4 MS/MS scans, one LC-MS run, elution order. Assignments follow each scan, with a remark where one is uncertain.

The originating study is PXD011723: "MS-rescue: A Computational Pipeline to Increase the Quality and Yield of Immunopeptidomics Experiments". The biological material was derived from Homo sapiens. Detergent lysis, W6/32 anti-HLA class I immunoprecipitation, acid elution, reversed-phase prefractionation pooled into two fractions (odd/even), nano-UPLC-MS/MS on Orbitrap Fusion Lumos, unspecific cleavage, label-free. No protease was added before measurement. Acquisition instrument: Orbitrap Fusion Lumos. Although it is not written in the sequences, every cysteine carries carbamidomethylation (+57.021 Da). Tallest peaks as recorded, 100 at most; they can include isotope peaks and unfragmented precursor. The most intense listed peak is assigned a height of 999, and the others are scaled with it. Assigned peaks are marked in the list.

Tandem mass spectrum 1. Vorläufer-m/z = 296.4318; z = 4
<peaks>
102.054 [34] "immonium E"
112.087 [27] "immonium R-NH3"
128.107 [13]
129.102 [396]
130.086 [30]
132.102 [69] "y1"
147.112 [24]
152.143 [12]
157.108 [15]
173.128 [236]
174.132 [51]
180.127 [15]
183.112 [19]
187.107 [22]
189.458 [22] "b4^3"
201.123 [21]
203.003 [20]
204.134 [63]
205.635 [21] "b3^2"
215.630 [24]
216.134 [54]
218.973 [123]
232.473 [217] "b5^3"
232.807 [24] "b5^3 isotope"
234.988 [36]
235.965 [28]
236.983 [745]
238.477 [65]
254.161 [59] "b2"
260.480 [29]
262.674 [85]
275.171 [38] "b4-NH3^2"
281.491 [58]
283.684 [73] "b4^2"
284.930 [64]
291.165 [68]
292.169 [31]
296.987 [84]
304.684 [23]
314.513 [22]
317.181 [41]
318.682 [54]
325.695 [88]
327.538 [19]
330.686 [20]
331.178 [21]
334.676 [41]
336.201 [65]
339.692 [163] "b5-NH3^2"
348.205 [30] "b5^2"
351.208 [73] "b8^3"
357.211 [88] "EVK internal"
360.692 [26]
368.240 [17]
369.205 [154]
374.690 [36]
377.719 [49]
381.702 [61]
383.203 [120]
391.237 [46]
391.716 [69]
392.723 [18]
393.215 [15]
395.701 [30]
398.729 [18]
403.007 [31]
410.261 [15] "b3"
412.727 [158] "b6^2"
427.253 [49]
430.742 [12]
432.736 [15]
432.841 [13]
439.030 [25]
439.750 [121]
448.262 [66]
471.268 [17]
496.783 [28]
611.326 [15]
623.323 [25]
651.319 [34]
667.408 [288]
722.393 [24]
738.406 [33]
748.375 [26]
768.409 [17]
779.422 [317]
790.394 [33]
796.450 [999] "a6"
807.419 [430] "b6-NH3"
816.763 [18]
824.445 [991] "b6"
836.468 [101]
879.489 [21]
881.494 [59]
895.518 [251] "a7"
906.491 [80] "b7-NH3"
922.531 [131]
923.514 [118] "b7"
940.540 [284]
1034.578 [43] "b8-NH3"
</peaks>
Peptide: RPRREEVKL
Probability: 0.99
Modified residues: none

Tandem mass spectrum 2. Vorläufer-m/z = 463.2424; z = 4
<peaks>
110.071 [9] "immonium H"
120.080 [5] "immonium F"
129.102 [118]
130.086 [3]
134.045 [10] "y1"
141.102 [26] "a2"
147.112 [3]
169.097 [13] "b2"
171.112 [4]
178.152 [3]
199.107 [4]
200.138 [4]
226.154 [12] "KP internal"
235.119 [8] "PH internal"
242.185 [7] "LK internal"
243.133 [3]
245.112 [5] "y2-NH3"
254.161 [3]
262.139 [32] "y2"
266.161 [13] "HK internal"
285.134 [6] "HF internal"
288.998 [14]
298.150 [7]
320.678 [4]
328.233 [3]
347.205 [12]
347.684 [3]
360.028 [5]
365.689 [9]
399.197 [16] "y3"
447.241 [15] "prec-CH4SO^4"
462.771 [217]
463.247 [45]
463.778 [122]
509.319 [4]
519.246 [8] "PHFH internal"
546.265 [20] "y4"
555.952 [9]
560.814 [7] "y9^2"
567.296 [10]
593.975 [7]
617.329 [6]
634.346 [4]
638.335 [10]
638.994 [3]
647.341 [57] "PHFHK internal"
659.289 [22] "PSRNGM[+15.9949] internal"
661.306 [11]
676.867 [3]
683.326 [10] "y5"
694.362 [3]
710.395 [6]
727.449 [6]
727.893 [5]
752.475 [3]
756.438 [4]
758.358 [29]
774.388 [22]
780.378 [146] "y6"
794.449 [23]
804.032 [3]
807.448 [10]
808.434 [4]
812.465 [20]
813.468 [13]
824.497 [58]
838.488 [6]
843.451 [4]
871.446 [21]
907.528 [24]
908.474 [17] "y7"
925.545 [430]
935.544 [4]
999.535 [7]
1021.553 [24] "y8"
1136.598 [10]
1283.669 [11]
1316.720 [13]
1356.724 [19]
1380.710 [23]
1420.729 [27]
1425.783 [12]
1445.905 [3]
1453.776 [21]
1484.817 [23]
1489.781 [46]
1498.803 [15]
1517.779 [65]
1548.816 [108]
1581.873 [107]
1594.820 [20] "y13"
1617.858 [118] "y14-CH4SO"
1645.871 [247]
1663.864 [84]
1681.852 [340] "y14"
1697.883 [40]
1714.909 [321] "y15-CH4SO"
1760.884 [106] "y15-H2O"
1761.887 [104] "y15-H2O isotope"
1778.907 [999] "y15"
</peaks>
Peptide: APSRNGM[+15.9949]VLKPHFHKD
Probability: 0.99
Modified residues: oxidation on M7

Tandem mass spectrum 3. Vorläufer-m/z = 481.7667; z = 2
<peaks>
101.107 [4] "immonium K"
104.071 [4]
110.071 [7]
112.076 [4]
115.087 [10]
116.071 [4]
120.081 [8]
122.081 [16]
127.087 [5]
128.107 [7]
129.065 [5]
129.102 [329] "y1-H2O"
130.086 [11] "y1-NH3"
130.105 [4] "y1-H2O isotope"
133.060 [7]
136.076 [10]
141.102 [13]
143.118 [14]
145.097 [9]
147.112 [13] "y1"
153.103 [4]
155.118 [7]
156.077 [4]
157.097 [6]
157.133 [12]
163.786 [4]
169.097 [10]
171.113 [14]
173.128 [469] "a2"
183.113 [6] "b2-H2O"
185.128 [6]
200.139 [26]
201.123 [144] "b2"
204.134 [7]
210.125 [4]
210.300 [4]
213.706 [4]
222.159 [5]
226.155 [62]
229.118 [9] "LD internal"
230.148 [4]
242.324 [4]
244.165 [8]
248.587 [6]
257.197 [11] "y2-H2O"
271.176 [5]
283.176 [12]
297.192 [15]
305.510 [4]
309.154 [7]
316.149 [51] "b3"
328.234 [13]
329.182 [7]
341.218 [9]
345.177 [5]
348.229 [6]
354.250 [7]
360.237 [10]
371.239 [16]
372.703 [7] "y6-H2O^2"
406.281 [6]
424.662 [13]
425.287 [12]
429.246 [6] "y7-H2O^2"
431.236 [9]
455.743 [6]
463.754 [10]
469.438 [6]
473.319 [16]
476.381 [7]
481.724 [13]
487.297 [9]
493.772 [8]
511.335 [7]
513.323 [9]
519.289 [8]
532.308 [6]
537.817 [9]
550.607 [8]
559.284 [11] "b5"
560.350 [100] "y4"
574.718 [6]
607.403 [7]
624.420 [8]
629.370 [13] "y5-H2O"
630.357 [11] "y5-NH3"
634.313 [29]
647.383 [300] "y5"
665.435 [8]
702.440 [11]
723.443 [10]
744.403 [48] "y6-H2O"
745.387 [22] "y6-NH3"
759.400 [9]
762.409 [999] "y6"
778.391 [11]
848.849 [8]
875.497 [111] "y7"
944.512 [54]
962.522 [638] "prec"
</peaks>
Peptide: SLDSREKK
Probability: 0.55
Other possibilities: SLDSSLRGK (confidence 0.35)

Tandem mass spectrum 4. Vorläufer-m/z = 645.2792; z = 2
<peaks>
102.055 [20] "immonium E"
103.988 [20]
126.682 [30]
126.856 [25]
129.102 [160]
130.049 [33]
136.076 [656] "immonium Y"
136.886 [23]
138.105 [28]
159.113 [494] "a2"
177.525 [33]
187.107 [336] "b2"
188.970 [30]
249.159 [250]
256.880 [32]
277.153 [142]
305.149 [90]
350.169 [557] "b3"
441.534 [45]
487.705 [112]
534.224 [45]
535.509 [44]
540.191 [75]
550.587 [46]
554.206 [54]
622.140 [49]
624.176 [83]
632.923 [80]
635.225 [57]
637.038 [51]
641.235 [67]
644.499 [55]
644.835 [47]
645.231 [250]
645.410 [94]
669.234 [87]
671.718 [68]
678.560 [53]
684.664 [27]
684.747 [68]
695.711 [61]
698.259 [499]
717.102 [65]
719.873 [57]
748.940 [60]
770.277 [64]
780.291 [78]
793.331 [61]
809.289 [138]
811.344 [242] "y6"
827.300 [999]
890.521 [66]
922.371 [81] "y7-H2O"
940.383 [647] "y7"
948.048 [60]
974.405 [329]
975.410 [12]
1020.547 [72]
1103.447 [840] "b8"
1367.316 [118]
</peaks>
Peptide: VSYEM[+15.9949]YQWPA
Probability: 0.65